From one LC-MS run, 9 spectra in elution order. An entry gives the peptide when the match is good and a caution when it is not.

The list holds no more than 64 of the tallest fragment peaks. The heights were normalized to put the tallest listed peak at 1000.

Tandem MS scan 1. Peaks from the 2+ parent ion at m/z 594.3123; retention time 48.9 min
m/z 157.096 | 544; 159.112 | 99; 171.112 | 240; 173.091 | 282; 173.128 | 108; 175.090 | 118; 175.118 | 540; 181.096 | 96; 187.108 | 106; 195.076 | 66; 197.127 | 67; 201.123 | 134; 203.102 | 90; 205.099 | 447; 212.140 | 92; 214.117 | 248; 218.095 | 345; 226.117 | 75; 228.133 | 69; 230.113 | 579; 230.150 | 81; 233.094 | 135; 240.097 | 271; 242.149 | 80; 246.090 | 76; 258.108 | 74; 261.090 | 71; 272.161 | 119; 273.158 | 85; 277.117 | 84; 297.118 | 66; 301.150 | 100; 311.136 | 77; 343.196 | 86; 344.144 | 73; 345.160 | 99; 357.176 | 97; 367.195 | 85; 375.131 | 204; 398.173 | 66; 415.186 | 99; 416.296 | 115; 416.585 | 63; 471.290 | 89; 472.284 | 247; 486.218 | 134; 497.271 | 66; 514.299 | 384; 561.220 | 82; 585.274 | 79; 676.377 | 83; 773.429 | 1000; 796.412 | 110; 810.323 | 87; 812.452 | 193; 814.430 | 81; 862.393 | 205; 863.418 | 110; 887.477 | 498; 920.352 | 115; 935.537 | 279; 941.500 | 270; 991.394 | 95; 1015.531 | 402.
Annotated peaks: 173.091: b2 | 175.118: y1 | 230.113: b3 | 301.150: b4 | 416.296: y3 | 676.377: y5 | 773.429: y6 | 887.477: y7 | 1015.531: y9
Call: TAGANPMEIKR (confident, 99%)
Elemental formula: C49H86N16O16S | Matched intensity: 32% | Protein: Chaperonin GroEL (groEL, A0A0K2G9S5) | Cleavage: one end was not made by the enzyme

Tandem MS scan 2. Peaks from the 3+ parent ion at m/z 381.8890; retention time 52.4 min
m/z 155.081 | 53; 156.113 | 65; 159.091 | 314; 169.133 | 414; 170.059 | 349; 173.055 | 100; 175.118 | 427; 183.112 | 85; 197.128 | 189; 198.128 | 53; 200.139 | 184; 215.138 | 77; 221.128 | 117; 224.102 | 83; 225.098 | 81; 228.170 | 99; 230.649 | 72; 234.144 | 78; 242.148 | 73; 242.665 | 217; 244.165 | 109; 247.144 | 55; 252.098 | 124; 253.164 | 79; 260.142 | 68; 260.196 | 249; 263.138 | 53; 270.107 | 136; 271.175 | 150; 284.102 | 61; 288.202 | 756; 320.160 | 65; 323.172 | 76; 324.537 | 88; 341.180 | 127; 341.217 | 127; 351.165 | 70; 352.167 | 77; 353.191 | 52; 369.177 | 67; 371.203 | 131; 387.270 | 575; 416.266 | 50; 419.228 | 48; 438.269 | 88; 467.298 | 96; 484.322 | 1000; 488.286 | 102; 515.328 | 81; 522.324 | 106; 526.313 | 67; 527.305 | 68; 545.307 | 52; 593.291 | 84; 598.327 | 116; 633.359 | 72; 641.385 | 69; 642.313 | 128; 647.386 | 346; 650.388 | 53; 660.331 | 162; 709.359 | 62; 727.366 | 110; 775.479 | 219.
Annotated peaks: 155.081: int(GP) | 169.133: int(PV-CO) | 173.055: b2 | 175.118: y1 | 197.128: int(PV) | 228.170: int(VK) | 242.665: y4^2 | 252.098: b3-H2O | 270.107: b3 | 271.175: y2-NH3 | 288.202: y2 | 324.537: y8^3 | 341.180: a4 | 351.165: b4-H2O | 369.177: b4 | 387.270: y3 | 467.298: y4-NH3 | 484.322: y4 | 488.286: int(PVKY) | 647.386: y5 | 660.331: b6 | 775.479: y6
Call: N(deam)GPVKYPVIR (confident, 98%)
Elemental formula: C53H86N14O14 | Matched intensity: 57%

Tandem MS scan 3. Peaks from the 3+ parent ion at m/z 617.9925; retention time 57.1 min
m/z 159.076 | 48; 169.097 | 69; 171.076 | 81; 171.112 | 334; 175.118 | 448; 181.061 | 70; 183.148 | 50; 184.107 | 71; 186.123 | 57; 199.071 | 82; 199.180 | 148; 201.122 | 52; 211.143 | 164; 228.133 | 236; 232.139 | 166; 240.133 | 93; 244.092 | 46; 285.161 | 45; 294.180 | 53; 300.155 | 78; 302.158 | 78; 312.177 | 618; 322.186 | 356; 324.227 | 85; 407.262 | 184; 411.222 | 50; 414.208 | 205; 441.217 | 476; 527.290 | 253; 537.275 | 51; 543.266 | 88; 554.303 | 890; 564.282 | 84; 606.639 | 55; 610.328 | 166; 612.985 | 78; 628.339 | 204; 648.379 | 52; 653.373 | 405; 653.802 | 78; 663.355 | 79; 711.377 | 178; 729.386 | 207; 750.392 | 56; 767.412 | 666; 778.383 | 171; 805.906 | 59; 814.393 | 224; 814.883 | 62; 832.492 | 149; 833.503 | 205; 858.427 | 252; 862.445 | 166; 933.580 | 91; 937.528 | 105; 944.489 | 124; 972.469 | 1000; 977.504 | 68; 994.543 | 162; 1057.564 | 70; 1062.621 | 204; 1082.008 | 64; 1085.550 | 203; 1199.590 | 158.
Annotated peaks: none
Call: no reliable match

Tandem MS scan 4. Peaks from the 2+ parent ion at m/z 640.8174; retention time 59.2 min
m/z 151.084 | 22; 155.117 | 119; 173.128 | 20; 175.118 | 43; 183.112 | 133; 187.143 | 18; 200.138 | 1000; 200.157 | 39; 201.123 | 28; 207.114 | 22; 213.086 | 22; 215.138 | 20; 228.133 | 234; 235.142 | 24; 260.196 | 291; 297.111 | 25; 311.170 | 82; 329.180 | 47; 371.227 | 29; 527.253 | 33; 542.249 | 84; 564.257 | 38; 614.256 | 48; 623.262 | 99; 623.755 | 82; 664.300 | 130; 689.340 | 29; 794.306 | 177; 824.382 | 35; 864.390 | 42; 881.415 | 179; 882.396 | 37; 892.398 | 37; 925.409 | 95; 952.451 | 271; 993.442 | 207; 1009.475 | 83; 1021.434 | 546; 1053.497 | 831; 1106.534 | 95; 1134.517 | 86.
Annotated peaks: none
Call: no peptide assigned

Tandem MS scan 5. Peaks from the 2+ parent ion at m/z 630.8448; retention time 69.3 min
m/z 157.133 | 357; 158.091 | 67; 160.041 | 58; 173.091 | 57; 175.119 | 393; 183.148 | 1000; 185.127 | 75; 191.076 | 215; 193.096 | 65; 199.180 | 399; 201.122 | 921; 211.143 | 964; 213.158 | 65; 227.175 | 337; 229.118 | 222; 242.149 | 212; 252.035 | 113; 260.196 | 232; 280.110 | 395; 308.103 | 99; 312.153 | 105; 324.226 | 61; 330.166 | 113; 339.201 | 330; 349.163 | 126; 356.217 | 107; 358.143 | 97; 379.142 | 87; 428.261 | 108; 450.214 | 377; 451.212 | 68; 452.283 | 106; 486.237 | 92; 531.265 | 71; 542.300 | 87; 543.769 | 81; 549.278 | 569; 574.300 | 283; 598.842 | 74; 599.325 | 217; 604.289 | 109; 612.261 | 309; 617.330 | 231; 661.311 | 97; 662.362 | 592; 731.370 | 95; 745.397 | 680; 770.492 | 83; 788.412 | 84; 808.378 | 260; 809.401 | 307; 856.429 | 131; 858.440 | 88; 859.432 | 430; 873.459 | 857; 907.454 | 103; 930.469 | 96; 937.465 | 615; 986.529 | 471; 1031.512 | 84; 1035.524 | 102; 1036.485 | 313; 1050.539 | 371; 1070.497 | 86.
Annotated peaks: 158.091: y1-NH3 | 175.119: y1 | 183.148: a2 | 211.143: b2 | 324.226: b3 | 339.201: int(PIQ) | 349.163: y2 | 450.214: y3 | 452.283: b4 | 486.237: int(PIQM(ox)) | 531.265: y4-H2O | 542.300: y9-CH4SO^2 | 549.278: y4 | 574.300: y9^2 | 598.842: precursor-CH4SO^2 | 599.325: b5 | 662.362: y5 | 745.397: y6-CH4SO | 809.401: y6 | 873.459: y7-CH4SO | 937.465: y7 | 1050.539: y8
Call: LPIQM(ox)IVTC(pam)R (probable, 90%)
Elemental formula: C54H97N15O15S2 | Matched intensity: 51%

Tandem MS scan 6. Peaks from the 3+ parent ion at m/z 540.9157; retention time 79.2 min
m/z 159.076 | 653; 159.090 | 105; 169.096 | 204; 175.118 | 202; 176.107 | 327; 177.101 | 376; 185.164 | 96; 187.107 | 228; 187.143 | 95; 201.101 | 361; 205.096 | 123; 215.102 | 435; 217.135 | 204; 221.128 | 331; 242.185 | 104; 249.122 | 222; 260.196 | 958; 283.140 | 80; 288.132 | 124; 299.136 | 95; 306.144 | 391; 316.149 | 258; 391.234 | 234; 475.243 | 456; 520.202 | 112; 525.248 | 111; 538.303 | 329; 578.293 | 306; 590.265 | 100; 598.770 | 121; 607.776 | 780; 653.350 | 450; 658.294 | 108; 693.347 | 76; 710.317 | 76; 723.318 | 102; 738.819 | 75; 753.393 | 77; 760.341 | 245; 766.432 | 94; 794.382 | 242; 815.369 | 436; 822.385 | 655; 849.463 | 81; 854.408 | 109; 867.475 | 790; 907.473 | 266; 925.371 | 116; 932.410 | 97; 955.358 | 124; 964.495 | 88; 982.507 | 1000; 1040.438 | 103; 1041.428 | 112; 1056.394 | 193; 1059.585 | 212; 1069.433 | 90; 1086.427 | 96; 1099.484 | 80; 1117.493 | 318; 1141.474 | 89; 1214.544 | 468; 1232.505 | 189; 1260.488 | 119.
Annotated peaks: 159.076: b2 | 242.185: y2-H2O | 260.196: y2 | 283.140: int(PGQ) | 288.132: b3-H2O | 306.144: b3 | 391.234: y3 | 538.303: y4 | 598.770: y10-H2O^2 | 607.776: y10^2 | 658.294: y11^2 | 723.318: y12-NH3^2 | 760.341: y13^2 | 932.410: b9 | 1099.484: y9-H2O | 1117.493: y9 | 1214.544: y10
Call: TGFTPGQENEFMIK plus a sodium ion in place of a proton (+21.982 Da), site not determined (probable, 90%)

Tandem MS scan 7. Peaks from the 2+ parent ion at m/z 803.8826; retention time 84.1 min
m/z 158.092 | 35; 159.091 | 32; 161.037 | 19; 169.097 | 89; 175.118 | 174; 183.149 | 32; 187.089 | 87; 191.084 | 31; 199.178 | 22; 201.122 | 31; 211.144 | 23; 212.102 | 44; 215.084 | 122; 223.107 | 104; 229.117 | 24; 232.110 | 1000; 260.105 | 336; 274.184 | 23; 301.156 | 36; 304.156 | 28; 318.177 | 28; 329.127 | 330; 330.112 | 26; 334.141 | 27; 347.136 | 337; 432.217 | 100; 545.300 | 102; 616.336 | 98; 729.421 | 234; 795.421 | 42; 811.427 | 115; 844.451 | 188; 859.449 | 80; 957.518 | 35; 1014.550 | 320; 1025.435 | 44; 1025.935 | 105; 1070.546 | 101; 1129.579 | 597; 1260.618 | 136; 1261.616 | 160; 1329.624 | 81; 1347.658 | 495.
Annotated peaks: none
Call: no reliable match

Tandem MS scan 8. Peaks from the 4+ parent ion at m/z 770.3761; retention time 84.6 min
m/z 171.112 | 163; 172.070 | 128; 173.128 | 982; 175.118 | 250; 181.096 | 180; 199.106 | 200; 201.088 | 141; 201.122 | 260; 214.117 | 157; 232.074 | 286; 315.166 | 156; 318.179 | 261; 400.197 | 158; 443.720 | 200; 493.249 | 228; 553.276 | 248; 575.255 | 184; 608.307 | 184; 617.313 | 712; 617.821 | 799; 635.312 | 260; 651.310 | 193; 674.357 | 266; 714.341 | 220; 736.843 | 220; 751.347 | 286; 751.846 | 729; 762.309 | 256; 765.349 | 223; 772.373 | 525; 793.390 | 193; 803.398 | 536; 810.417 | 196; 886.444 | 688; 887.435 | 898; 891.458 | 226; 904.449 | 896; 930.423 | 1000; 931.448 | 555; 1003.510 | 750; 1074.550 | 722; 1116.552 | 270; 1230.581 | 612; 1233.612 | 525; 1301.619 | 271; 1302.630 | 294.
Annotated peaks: none
Call: unassigned

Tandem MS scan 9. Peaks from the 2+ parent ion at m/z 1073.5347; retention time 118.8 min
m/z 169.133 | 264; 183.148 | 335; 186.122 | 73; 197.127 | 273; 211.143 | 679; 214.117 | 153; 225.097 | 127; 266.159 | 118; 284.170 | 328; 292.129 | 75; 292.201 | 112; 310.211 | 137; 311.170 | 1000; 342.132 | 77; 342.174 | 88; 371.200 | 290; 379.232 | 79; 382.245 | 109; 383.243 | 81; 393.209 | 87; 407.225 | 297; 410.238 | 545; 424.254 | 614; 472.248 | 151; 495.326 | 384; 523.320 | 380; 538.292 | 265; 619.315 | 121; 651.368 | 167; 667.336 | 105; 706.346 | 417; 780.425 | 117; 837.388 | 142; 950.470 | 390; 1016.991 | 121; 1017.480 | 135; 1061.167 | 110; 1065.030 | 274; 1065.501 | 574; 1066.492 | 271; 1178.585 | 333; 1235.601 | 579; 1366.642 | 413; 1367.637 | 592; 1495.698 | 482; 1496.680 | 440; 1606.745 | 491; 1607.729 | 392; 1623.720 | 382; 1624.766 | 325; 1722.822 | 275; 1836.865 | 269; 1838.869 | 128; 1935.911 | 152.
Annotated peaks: none
Call: no confident match

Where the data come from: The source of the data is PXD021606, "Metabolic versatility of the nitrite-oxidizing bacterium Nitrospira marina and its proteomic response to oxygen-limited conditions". The sample originates from Nitrospira marina Nb-295. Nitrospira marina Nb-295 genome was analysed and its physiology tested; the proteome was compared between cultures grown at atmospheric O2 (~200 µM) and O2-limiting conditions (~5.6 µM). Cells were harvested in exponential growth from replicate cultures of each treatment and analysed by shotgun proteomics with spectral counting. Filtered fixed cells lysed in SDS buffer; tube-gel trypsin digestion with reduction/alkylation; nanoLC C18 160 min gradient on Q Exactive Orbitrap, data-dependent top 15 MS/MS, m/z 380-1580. Experimental condition: strain: Nb-295; material: cells. Protease: trypsin. Which instrument? Q Exactive.